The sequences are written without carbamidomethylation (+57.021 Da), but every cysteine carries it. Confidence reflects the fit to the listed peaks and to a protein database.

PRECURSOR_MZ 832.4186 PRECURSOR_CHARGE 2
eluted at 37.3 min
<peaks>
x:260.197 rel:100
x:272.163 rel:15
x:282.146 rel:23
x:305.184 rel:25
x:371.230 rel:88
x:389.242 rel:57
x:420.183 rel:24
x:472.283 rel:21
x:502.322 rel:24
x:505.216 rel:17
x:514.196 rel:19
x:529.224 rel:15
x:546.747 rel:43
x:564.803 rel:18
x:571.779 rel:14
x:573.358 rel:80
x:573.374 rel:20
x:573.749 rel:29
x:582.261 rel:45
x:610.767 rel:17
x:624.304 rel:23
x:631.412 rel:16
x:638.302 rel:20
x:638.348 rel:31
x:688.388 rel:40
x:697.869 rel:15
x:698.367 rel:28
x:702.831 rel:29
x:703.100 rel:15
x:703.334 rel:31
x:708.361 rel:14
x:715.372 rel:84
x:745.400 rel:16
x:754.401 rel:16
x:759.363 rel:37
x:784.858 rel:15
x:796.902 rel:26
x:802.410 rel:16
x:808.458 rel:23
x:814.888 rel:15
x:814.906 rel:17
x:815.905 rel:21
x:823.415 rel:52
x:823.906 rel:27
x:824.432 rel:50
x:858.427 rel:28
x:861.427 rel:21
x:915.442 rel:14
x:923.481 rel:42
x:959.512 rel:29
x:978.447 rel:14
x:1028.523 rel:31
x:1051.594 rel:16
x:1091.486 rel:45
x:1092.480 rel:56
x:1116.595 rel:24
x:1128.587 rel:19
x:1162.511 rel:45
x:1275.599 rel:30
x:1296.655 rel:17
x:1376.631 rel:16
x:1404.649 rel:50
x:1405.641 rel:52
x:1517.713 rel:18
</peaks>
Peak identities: nothing assigned
Peptide candidates: no peptide assigned

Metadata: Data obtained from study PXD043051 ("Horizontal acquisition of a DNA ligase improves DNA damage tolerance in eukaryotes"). Taxon: Adineta vaga. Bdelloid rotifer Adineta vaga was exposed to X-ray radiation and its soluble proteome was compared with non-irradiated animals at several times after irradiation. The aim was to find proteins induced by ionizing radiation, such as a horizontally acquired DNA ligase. Recorded for this sample: material: whole animal soluble protein extract. Digestion was done with trypsin. Spectra from timsTOF Pro.